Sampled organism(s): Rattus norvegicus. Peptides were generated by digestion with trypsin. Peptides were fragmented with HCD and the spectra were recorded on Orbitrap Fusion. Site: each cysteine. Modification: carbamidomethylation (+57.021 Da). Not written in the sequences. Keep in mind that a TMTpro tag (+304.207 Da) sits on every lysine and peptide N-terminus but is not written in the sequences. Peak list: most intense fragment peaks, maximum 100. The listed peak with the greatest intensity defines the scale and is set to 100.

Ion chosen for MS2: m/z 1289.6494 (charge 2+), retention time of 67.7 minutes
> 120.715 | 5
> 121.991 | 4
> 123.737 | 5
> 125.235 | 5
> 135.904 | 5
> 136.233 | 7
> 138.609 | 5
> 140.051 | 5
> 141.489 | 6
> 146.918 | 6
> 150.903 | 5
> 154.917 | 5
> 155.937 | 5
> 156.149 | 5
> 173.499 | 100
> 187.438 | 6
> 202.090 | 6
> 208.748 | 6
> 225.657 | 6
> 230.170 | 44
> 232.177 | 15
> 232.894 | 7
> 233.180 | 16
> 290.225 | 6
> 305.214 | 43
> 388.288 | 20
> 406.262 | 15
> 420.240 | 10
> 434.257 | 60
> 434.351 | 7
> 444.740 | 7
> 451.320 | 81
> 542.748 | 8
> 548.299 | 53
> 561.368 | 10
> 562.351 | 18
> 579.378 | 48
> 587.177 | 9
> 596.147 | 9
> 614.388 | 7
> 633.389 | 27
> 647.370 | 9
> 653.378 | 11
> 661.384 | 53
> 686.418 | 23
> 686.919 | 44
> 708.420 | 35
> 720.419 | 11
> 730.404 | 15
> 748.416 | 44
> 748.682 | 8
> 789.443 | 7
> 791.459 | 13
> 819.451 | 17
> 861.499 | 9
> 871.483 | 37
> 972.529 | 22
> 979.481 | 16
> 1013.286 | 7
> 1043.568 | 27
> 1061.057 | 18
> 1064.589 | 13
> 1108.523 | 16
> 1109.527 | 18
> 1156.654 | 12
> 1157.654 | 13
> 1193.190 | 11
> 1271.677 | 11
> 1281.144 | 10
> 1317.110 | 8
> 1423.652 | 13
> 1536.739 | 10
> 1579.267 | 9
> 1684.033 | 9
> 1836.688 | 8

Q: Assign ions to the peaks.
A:
y1: 451.320
b1: 434.257
b2: 548.299
b3: 661.384
y2: 579.378
b4: 748.416
whole tag: 305.214
y4: 871.483
y3: 708.420
a3: 633.389
y6: 1043.568
y5: 972.529
b7 iso1: 1109.527
y2-NH3: 562.351
b5: 819.451
b7: 1108.523
b6: 979.481
a1: 406.262
b4-H2O: 730.404
y7 iso1: 1157.654
a5: 791.459
y7: 1156.654
y8: 1271.677
a4: 720.419
y2-H2O: 561.368
prec-NH3++: 1281.144

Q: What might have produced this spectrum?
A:
1. ENLSACEAQDLATYEQK 0.99

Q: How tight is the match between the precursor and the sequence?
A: m/z (calc) = 1289.6512; error = -1.4 ppm.

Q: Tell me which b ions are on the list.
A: b1, b2, b3, b4, b5, b6 and b7.